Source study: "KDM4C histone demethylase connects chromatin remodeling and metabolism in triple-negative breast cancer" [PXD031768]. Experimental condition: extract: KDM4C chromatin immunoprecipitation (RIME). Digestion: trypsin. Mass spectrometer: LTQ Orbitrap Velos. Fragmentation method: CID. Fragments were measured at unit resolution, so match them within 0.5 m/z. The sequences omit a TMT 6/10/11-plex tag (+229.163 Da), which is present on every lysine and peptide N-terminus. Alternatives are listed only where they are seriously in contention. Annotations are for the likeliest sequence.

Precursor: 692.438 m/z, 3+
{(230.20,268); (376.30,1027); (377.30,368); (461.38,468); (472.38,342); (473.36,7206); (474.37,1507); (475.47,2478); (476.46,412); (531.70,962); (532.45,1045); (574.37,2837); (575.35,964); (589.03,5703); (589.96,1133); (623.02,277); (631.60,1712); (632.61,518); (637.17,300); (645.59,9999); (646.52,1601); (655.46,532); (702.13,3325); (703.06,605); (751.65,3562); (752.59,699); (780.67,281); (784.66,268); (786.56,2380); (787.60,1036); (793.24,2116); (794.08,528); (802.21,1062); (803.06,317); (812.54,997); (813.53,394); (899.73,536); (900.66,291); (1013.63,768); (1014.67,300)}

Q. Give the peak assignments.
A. 376.30 = y1 +K, 473.36 = y2 +P, 574.37 = y3 +T, 786.56 = y5 +IV, 899.73 = y6 +I, 1013.63 = y7 +N, 812.54 = b6, 475.47 = b7++ +H, 531.70 = b8++ +L, 589.03 = b9++ +N, 645.59 = b10++ +I, 702.13 = b11++ +I, 751.65 = b12++ +V, 802.21 = b13++ +T, 793.24 = b13-H2O++, 377.30 = y1 iso1, 474.37 = y2 iso1, 575.35 = y3 iso1, 787.60 = y5 iso1, 813.53 = b6 iso1, 900.66 = y6 iso1, 1014.67 = y7 iso1

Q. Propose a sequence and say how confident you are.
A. ALLVGEHLNIIVTPK [99%]

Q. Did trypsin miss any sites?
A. No site was missed.